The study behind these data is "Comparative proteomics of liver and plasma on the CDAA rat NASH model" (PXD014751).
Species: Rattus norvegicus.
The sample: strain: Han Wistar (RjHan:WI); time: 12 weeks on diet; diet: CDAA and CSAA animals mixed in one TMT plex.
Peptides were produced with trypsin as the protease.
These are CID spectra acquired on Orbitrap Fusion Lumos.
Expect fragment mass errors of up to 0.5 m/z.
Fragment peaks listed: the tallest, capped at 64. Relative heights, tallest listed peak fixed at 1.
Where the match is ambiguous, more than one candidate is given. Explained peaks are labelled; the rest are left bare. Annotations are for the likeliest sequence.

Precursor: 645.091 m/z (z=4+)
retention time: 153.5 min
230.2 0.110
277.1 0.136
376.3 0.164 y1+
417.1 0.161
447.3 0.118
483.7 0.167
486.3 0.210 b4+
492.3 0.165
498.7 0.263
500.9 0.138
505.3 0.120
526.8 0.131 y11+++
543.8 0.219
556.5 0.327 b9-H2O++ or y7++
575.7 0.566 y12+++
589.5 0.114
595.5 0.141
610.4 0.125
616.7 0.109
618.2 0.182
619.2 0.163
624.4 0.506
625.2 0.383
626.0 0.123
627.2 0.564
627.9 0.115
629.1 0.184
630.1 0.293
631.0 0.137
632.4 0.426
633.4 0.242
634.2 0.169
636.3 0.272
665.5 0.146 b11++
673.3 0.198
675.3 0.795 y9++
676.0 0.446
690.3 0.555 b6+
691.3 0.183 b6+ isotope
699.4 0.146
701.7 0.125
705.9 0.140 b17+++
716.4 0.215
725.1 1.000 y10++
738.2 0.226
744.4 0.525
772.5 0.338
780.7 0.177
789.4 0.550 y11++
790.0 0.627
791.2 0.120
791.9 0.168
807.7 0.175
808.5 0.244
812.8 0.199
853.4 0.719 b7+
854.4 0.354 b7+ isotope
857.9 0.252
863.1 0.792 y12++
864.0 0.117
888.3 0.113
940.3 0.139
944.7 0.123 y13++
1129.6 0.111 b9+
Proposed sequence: [TMT6plex]-GAGAFGYFEVTHDITRYSK[TMT6plex] (prob. 99%)
Elemental formula: C113[13C]8H179N27[15N]2O33; Monoisotopic mass: 2576.3429 Da; Share of listed intensity explained: 40%; Residues whose order the peaks leave open: G1-A4, F5-G6, H12-Y17